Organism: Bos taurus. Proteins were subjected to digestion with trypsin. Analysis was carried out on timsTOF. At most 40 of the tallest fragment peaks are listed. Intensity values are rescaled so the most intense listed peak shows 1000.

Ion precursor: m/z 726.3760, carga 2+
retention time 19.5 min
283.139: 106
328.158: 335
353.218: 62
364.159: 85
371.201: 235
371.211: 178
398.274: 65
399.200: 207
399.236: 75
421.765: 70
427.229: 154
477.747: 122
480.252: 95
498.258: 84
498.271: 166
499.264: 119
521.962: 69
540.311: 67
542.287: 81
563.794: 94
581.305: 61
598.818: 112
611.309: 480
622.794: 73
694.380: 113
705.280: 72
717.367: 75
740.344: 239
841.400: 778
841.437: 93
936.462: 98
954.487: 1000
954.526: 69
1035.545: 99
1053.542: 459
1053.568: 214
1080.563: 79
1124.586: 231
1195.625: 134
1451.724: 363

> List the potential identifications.
AGGAAAVITEPEHTK
Chance of being right: 99%
Runners-up: n/a

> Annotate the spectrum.
611.309 is y5, 740.344 is y6, 841.400 is y7, 954.487 is y8, 477.747 is y8++, 1053.568 is y9, 1124.586 is y10, 1195.625 is y11, 328.158 is b5, 399.200 is b6, 498.271 is b7, 841.437 is b10, 936.462 is y8-H2O, 1035.545 is y9-H2O, 480.252 is b7-H2O, 694.380 is b9-H2O, 371.201 is a6, 717.367 is precursor-H2O++, 364.159 is int(PEH)